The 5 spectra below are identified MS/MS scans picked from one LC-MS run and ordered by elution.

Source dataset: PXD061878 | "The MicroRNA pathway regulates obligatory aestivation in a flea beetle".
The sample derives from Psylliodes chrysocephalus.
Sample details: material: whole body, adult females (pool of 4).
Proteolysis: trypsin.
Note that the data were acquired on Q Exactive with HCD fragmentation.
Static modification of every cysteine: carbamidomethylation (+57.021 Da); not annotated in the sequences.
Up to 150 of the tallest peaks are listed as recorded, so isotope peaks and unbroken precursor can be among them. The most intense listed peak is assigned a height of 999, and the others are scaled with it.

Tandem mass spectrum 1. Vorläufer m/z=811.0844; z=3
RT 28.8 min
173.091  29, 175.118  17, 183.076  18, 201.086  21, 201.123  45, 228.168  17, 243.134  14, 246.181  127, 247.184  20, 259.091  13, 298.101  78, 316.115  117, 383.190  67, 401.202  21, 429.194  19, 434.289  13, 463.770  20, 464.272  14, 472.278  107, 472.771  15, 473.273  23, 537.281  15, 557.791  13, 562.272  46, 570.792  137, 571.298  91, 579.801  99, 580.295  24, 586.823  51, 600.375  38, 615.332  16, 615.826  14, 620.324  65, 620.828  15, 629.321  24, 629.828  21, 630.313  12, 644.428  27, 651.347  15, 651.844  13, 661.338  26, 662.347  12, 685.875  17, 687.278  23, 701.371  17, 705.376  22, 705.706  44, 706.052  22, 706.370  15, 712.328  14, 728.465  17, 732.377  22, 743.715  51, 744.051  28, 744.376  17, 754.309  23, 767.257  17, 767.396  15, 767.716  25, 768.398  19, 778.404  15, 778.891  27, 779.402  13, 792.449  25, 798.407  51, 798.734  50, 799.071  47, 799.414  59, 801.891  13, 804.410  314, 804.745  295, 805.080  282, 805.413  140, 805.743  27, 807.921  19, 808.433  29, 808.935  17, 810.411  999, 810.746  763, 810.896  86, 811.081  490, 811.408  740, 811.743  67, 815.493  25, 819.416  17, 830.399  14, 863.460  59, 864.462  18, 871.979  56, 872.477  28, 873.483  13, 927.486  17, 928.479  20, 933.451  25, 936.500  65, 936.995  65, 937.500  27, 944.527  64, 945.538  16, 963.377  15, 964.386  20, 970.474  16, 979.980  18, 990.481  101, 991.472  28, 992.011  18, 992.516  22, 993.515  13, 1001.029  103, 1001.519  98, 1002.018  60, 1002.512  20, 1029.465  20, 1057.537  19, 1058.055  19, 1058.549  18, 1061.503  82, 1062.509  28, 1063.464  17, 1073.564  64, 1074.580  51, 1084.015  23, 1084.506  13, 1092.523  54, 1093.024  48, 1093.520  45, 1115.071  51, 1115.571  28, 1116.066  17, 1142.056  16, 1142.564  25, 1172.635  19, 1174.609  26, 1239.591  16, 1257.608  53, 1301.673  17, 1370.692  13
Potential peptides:
#1 EADIEEKVDVEVEESKKPEVK at M+2	near certain
PTMs: none
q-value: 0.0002
Peak annotations:
173.091 → a2
183.076 → b2-H2O
201.086 → b2
228.168 → y2-H2O
243.134 → internal-IE
246.181 → y2
247.184 → y2 iso1
259.091 → internal-EE
298.101 → b3-H2O
316.115 → b3
401.202 → a4
429.194 → b4
463.770 → y8-H2O^2
464.272 → y8-H2O^2 iso1
472.278 → y4
472.771 → y8^2
473.273 → y8^2 iso1
537.281 → y9^2
586.823 → y10^2
600.375 → y5
651.347 → y11^2
651.844 → y11^2 iso1
687.278 → b6
705.376 → y18^3
705.706 → y18^3 iso1
728.465 → y6
743.715 → y19^3
744.051 → y19^3 iso1
767.396 → y20^3
804.410 → prec-H2O^3
804.745 → prec-H2O^3 iso1
805.080 → prec-H2O^3 iso2
805.413 → prec-H2O^3 iso3
807.921 → y14^2
810.411 → prec^3
810.746 → prec^3 iso1
811.081 → prec^3 iso2
815.493 → y7
863.460 → y15-NH3^2
871.979 → y15^2
872.477 → y15^2 iso1
927.486 → y16-H2O^2
936.500 → y16^2
936.995 → y16^2 iso1
937.500 → y16^2 iso2
944.527 → y8
945.538 → y8 iso1
970.474 → b17-H2O^2
992.011 → y17-H2O^2
992.516 → y17-H2O^2 iso1
1001.029 → y17^2
1029.465 → b9
1073.564 → y9
1084.015 → b19-NH3^2
1092.523 → b19^2
1093.024 → b19^2 iso1
1093.520 → b19^2 iso2
1115.071 → y19^2
1115.571 → y19^2 iso1
1116.066 → y19^2 iso2
1142.056 → b20^2
1142.564 → b20^2 iso1
1172.635 → y10
1239.591 → b11-H2O
1257.608 → b11
1301.673 → y11

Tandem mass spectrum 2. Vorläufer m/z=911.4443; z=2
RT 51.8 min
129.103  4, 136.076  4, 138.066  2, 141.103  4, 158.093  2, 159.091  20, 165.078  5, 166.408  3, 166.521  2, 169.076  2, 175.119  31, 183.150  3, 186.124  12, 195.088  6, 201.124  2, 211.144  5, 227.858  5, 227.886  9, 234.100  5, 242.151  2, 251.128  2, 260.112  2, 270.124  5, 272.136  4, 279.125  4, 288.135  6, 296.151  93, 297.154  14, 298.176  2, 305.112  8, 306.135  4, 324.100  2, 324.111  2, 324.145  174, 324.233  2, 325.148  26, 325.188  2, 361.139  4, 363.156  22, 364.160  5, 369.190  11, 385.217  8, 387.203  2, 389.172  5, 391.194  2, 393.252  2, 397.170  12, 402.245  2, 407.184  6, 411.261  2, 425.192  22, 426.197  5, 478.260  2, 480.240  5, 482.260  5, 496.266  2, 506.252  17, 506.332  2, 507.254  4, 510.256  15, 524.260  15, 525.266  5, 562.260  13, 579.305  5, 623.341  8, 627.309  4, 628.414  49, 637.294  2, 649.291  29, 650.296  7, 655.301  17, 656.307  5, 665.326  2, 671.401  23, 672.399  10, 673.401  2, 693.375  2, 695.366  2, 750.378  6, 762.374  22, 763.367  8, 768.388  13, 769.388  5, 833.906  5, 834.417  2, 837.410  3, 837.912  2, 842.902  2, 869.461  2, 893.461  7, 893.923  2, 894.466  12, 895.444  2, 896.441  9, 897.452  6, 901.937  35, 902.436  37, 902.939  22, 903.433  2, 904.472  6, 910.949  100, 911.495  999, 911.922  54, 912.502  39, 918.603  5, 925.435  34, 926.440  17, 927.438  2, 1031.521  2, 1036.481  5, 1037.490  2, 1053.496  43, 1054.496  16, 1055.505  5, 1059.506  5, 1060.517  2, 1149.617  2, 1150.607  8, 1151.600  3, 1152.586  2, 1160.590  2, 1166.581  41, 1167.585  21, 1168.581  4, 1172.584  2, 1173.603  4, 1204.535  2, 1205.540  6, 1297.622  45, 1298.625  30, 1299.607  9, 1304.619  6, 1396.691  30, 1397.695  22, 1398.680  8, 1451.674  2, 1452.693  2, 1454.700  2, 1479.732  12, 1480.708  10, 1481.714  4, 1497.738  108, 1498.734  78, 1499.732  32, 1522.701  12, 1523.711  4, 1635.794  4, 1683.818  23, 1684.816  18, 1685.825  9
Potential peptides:
#1 HWTVMLQYISGNSER at M+1	near certain
PTMs: none
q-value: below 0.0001
Peak annotations:
136.076 → Y immonium
158.093 → y1-NH3
159.091 → W immonium
175.119 → y1
201.124 → internal-TV
242.151 → internal-LQ
270.124 → internal-WT-H2O
288.135 → internal-WT
296.151 → a2
297.154 → a2 iso1
306.135 → b2-H2O
324.145 → b2
325.148 → b2 iso1
369.190 → internal-WTV-H2O
387.203 → internal-WTV
391.194 → y3
407.184 → b3-H2O
425.192 → b3
426.197 → b3 iso1
496.266 → a4
506.252 → b4-H2O
507.254 → b4-H2O iso1
524.260 → b4
525.266 → b4 iso1
562.260 → y5
627.309 → a5
637.294 → b5-H2O
649.291 → y6
650.296 → y6 iso1
655.301 → b5
656.307 → b5 iso1
750.378 → b6-H2O
762.374 → y7
768.388 → b6
769.388 → b6 iso1
833.906 → y14-NH3^2
896.441 → b7
897.452 → b7 iso1
901.937 → prec-H2O^2
902.436 → prec-H2O^2 iso1
902.939 → prec-H2O^2 iso2
925.435 → y8
926.440 → y8 iso1
927.438 → y8 iso2
1053.496 → y9
1054.496 → y9 iso1
1055.505 → y9 iso2
1059.506 → b8
1060.517 → b8 iso1
1166.581 → y10
1167.585 → y10 iso1
1168.581 → y10 iso2
1172.584 → b9
1297.622 → y11
1298.625 → y11 iso1
1396.691 → y12
1397.695 → y12 iso1
1479.732 → y13-H2O
1480.708 → y13-NH3
1481.714 → y13-NH3 iso1
1497.738 → y13
1498.734 → y13 iso1
1499.732 → y13 iso2
1683.818 → y14
1684.816 → y14 iso1
1685.825 → y14 iso2

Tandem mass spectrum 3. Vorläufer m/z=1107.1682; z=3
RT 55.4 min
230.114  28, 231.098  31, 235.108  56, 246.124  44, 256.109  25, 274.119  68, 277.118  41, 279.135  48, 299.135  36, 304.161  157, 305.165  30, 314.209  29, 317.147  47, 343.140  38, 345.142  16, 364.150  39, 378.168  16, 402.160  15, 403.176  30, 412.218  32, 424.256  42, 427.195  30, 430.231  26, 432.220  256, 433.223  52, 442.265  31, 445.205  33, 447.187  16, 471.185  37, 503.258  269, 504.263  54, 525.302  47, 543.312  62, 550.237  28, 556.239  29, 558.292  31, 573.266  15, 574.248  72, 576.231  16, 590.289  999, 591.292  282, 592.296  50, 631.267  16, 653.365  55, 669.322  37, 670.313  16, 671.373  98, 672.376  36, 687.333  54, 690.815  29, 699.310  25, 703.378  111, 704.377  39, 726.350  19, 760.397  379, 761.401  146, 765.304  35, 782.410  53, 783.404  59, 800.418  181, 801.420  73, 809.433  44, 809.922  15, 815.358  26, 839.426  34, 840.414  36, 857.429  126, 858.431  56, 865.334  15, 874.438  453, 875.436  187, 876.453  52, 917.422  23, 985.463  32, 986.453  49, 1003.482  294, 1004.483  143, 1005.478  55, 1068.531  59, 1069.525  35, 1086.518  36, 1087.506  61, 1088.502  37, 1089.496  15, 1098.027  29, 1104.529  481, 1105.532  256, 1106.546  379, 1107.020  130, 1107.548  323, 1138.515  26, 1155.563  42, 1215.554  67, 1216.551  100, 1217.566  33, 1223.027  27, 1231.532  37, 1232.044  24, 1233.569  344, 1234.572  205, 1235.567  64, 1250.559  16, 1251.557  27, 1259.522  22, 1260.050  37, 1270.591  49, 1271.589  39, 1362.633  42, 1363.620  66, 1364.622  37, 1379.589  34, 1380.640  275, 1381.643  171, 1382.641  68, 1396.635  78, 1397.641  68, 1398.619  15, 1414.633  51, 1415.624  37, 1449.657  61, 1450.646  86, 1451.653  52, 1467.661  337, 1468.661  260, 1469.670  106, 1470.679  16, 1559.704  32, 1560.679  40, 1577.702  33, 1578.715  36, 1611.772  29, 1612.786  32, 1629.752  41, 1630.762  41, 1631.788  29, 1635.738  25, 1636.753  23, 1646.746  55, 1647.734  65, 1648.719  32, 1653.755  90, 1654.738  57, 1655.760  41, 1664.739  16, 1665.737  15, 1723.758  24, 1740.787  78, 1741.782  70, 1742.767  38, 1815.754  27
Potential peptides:
#1 IISQTQEGPNSDGSYSWSFETENGISAQER at M+2	near certain
PTMs: none
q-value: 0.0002
Peak annotations:
230.114 → internal-QT
231.098 → internal-ET
235.108 → internal-SF
246.124 → internal-SW-CO
256.109 → internal-SW-H2O
274.119 → internal-SW
277.118 → internal-FE
299.135 → internal-PNS
304.161 → y2
305.165 → y2 iso1
314.209 → b3
317.147 → internal-SQT
345.142 → internal-TEN
364.150 → internal-SFE
378.168 → internal-FET
402.160 → internal-TENG
424.256 → b4-H2O
430.231 → internal-ISQT
432.220 → y3
433.223 → y3 iso1
442.265 → b4
445.205 → internal-SQTQ
471.185 → internal-PNSDG
503.258 → y4
504.263 → y4 iso1
525.302 → b5-H2O
543.312 → b5
573.266 → y5-NH3
590.289 → y5
591.292 → y5 iso1
592.296 → y5 iso2
653.365 → b6-H2O
671.373 → b6
672.376 → b6 iso1
690.815 → y12^2
703.378 → y6
704.377 → y6 iso1
760.397 → y7
761.401 → y7 iso1
782.410 → b7-H2O
800.418 → b7
801.420 → b7 iso1
839.426 → b8-H2O
840.414 → b8-NH3
857.429 → b8
858.431 → b8 iso1
874.438 → y8
875.436 → y8 iso1
985.463 → y9-H2O
986.453 → y9-NH3
1003.482 → y9
1004.483 → y9 iso1
1005.478 → y9 iso2
1068.531 → b10
1069.525 → b10 iso1
1086.518 → y10-H2O
1087.506 → y10-NH3
1088.502 → y10-NH3 iso1
1089.496 → y10-NH3 iso2
1104.529 → y10
1105.532 → y10 iso1
1155.563 → b11
1215.554 → y11-H2O
1216.551 → y11-NH3
1233.569 → y11
1234.572 → y11 iso1
1235.567 → y11 iso2
1259.522 → y23^2
1270.591 → b12
1271.589 → b12 iso1
1362.633 → y12-H2O
1363.620 → y12-NH3
1364.622 → y12-NH3 iso1
1379.589 → y25-NH3^2
1380.640 → y12
1381.643 → y12 iso1
1382.641 → y12 iso2
1396.635 → b14-H2O
1397.641 → b14-H2O iso1
1414.633 → b14
1449.657 → y13-H2O
1450.646 → y13-NH3
1451.653 → y13-NH3 iso1
1467.661 → y13
1468.661 → y13 iso1
1469.670 → y13 iso2
1470.679 → y13 iso3
1559.704 → b15-H2O
1560.679 → b15-NH3
1577.702 → b15
1578.715 → b15 iso1
1635.738 → y14-H2O
1636.753 → a16
1646.746 → b16-H2O
1647.734 → b16-NH3
1653.755 → y14
1664.739 → b16
1665.737 → b16 iso1
1723.758 → y15-NH3
1740.787 → y15
1741.782 → y15 iso1

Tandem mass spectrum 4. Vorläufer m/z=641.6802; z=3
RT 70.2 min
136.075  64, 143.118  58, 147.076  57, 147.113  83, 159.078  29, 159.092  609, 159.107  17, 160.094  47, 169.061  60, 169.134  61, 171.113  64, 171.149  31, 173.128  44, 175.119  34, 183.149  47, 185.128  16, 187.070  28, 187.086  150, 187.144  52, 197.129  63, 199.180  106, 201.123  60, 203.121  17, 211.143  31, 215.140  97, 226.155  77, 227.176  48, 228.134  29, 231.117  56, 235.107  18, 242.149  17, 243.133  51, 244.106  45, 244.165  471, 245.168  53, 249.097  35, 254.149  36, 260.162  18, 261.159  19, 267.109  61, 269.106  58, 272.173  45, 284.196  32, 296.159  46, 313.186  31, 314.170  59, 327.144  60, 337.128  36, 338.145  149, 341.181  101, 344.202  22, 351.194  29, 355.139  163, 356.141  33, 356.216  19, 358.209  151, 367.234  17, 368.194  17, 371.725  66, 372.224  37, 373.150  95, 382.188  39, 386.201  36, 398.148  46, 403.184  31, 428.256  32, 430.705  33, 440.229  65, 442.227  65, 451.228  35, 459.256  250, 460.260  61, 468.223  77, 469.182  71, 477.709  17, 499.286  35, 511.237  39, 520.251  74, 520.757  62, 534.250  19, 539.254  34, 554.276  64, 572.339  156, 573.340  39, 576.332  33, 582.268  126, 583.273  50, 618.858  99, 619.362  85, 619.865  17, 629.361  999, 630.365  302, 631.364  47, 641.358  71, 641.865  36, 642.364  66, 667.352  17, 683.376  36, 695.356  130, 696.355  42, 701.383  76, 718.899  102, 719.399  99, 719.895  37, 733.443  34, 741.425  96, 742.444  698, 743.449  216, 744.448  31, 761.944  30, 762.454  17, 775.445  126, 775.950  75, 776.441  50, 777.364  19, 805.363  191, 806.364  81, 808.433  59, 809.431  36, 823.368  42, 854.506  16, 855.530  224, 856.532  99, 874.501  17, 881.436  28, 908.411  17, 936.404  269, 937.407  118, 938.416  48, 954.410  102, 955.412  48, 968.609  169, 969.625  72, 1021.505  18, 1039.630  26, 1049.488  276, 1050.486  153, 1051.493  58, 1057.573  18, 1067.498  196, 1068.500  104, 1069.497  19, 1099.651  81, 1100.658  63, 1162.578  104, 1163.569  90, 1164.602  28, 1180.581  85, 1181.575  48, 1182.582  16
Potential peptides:
#1 EGWLAEHMLILGITNPK at M+1	near certain
PTMs: none
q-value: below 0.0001
Peak annotations:
143.118 → internal-LG-CO
147.113 → y1
159.078 → a2
159.092 → W immonium
160.094 → W immonium iso1
169.061 → b2-H2O
171.113 → internal-LG
185.128 → internal-LA
187.070 → b2
187.144 → internal-IT-CO
197.129 → internal-IT-H2O
199.180 → internal-LI-CO
215.140 → internal-IT
226.155 → y2-H2O
227.176 → internal-LI
244.106 → internal-GW
244.165 → y2
245.168 → y2 iso1
249.097 → internal-EH-H2O
267.109 → internal-EH
269.106 → internal-HM
284.196 → internal-ILG
296.159 → internal-LAE-H2O
314.170 → internal-LAE
338.145 → internal-AEH
341.181 → y3-NH3
355.139 → b3-H2O
356.141 → b3-H2O iso1
358.209 → y3
371.725 → y7^2
372.224 → y7^2 iso1
373.150 → b3
382.188 → internal-HML
386.201 → internal-GITN
398.148 → internal-EHM
403.184 → b7-H2O^2
442.227 → y4-NH3
451.228 → internal-LAEH
459.256 → y4
460.260 → y4 iso1
468.223 → b4-H2O
469.182 → internal-AEHM
477.709 → b8^2
534.250 → b9^2
539.254 → b5-H2O
572.339 → y5
573.340 → y5 iso1
618.858 → y11^2
619.362 → y11^2 iso1
619.865 → y11^2 iso2
629.361 → y6
630.365 → y6 iso1
631.364 → y6 iso2
683.376 → y12^2
718.899 → y13^2
719.399 → y13^2 iso1
719.895 → y13^2 iso2
742.444 → y7
743.449 → y7 iso1
744.448 → y7 iso2
775.445 → y14^2
775.950 → y14^2 iso1
805.363 → b7-H2O
806.364 → b7-H2O iso1
823.368 → b7
855.530 → y8
856.532 → y8 iso1
936.404 → b8-H2O
937.407 → b8-H2O iso1
938.416 → b8-H2O iso2
954.410 → b8
955.412 → b8 iso1
968.609 → y9
1049.488 → b9-H2O
1050.486 → b9-H2O iso1
1051.493 → b9-H2O iso2
1067.498 → b9
1068.500 → b9 iso1
1069.497 → b9 iso2
1099.651 → y10
1100.658 → y10 iso1
1162.578 → b10-H2O
1180.581 → b10
1181.575 → b10 iso1
1182.582 → b10 iso2

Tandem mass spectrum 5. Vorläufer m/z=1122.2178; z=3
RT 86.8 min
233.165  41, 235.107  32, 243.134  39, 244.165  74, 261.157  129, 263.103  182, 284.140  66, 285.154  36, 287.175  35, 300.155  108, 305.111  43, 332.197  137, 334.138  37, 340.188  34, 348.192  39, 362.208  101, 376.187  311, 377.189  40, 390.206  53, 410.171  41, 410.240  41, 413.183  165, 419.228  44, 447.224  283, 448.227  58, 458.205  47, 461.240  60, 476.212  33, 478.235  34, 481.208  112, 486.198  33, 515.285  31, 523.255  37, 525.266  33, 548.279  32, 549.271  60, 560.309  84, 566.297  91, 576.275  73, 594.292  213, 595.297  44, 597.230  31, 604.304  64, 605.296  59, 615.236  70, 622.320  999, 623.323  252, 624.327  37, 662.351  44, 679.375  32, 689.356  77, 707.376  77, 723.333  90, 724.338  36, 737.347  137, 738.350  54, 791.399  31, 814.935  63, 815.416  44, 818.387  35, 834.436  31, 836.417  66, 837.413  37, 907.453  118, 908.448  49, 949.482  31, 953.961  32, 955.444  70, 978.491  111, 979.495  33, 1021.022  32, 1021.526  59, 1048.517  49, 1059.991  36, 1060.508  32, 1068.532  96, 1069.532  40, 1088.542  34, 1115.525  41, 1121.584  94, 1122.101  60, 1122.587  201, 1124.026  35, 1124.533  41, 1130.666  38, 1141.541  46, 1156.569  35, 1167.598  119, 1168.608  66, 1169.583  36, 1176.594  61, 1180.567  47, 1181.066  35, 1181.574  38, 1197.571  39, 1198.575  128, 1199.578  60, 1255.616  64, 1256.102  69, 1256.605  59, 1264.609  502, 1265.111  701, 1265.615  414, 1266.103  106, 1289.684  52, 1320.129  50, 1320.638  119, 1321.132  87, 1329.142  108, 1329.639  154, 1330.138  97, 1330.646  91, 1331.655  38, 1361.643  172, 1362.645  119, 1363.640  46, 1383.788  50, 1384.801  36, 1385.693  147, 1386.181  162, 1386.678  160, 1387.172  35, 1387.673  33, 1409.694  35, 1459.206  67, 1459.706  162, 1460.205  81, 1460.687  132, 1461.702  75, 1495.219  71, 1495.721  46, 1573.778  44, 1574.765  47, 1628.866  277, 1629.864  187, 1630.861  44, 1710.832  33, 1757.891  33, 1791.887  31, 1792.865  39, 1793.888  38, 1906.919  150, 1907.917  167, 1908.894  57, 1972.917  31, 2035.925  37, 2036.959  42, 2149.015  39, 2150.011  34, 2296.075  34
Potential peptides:
#1 FDIAFLEPALQFCTHLVYGYAGIDPYTNK at M+1	near certain
PTMs: only the fixed ones
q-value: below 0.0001
Peak annotations:
235.107 → a2
243.134 → internal-LE
261.157 → y2
263.103 → b2
300.155 → internal-DIA
332.197 → internal-IAF
340.188 → internal-LEP
348.192 → a3
362.208 → y3
376.187 → b3
377.189 → b3 iso1
410.240 → internal-PALQ
419.228 → a4
447.224 → b4
448.227 → b4 iso1
461.240 → internal-AFLE
476.212 → internal-PYTN
525.266 → y4
566.297 → a5
576.275 → b5-H2O
594.292 → b5
595.297 → b5 iso1
604.304 → y5-H2O
605.296 → y5-NH3
622.320 → y5
623.323 → y5 iso1
624.327 → y5 iso2
689.356 → b6-H2O
707.376 → b6
737.347 → y6
738.350 → y6 iso1
836.417 → b7
837.413 → b7 iso1
907.453 → y8
978.491 → y9
979.495 → y9 iso1
1059.991 → y18^2
1115.525 → y19-NH3^2
1124.026 → y19^2
1124.533 → y19^2 iso1
1141.541 → y10
1180.567 → y20^2
1181.066 → y20^2 iso1
1181.574 → y20^2 iso2
1198.575 → y11
1199.578 → y11 iso1
1255.616 → y22-H2O^2
1256.102 → y22-NH3^2
1256.605 → y22-NH3^2 iso1
1264.609 → y22^2
1265.111 → y22^2 iso1
1265.615 → y22^2 iso2
1320.129 → y23-H2O^2
1320.638 → y23-NH3^2
1321.132 → y23-NH3^2 iso1
1329.142 → y23^2
1329.639 → y23^2 iso1
1330.138 → y23^2 iso2
1330.646 → y23^2 iso3
1361.643 → y12
1362.645 → y12 iso1
1363.640 → y12 iso2
1385.693 → y24^2
1459.206 → y25^2
1459.706 → y25^2 iso1
1460.205 → y25^2 iso2
1460.687 → y13
1461.702 → y13 iso1
1573.778 → y14
1710.832 → y15
2149.015 → b18-NH3
2150.011 → b18-NH3 iso1